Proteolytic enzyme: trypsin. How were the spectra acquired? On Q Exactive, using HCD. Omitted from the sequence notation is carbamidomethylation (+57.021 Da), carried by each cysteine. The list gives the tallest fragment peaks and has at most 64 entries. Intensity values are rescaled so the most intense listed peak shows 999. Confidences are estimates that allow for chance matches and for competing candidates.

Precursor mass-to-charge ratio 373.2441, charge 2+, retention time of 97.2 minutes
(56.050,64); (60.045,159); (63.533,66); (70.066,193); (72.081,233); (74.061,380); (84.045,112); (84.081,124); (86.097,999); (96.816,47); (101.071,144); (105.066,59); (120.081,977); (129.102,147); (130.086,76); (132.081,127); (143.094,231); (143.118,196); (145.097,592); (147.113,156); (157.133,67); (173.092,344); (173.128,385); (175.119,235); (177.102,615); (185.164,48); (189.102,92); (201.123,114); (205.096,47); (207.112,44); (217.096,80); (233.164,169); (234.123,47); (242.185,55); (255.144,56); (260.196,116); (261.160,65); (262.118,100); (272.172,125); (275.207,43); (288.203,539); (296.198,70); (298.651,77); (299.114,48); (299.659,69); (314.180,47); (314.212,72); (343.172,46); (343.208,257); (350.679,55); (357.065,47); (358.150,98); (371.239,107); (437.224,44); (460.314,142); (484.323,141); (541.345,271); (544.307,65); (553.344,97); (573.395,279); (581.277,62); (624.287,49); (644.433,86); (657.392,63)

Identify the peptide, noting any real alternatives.
TAISLLK (0.98)

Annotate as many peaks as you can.
147.11	y1
260.20	y2
460.31	y4
573.40	y5
644.43	y6
173.09	b2
129.10	y1-H2O
130.09	y1-NH3
242.19	y2-H2O
74.06	a1
145.10	a2
60.05	imm. S
84.08	imm. K-NH3
86.10	imm. L/I

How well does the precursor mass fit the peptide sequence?
Theoretical m/z = 373.2445, thus error = -1.2 ppm.

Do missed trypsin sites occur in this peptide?
None.

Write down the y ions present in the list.
y1, y2, y4, y5 and y6.

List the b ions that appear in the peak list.
b2.